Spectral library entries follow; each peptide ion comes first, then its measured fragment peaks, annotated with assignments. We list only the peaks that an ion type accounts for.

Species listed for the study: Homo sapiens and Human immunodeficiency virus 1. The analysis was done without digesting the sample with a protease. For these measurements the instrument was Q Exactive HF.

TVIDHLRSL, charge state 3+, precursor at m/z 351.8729
86.096 [37] (imm(L/I))
110.071 [9] (imm(H))
173.128 [90] (a2)
201.123 [12] (b2)
375.234 [12] (y3)
488.318 [23] (y4)
625.377 [100] (y5)
722.393 [26] (y6-H2O)
740.403 [91] (y6)
835.476 [25] (b7)
853.487 [59] (y7)
952.555 [24] (y8)
Estimated probability: 0.99

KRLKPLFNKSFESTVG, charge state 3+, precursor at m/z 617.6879
173.128 [5] (int TV-CO)
175.107 [13] (y2)
201.123 [5] (int TV)
526.381 [9] (b4)
736.518 [8] (b6)
883.586 [9] (b7)
1212.754 [3] (b10)
1331.828 [4] (a11)
1359.822 [10] (b11)
1460.870 [3] (a12)
1470.845 [4] (b12-H2O)
1488.863 [43] (b12)
1557.884 [6] (b13-H2O)
1575.896 [13] (b13)
1648.948 [23] (a14)
1658.932 [83] (b14-H2O)
1676.944 [100] (b14)
1758.000 [13] (b15-H2O)
1851.045 [15] (parent)
Estimated probability: 0.99

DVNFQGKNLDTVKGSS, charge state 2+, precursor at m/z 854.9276
187.107 [10] (a2)
215.102 [7] (b2)
228.170 [3] (int VK)
329.145 [17] (b3)
360.187 [3] (y4-H2O)
378.197 [29] (y4)
448.218 [4] (a4)
476.213 [9] (b4)
477.265 [5] (y5)
578.313 [8] (y6)
604.271 [3] (b5)
693.338 [3] (y7)
903.429 [4] (b8)
920.465 [6] (y9)
1016.513 [4] (b9)
1105.581 [14] (y11)
1131.540 [13] (b10)
1214.576 [7] (b11-H2O)
1216.620 [5] (y12-NH3)
1232.586 [8] (b11)
1233.639 [4] (y12)
1313.645 [4] (b12-H2O)
1314.635 [5] (b12-NH3)
1331.656 [11] (b12)
1380.707 [8] (y13)
1494.753 [11] (y14)
1498.760 [6] (b14-H2O)
1516.770 [9] (b14)
1575.804 [3] (y15-H2O)
1585.786 [3] (b15-H2O)
1593.817 [6] (y15)
1603.800 [8] (b15)
1708.844 [100] (parent)
Estimated probability: 0.99

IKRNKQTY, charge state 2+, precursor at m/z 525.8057
84.081 [3] (imm(K-NH3))
86.096 [5] (imm(L/I))
136.075 [2] (imm(Y))
182.081 [5] (y1)
265.118 [1] (y2-H2O)
283.128 [8] (y2)
393.176 [2] (y3-H2O)
398.286 [1] (b3)
517.294 [2] (parent-NH3^2)
640.423 [10] (b5)
750.470 [12] (b6-H2O)
751.451 [5] (b6-NH3)
768.481 [18] (b6)
809.423 [3] (y6)
841.533 [2] (a7)
851.514 [9] (b7-H2O)
869.528 [25] (b7)
920.491 [2] (y7-NH3)
937.518 [7] (y7)
1050.601 [100] (parent)
Estimated probability: 0.99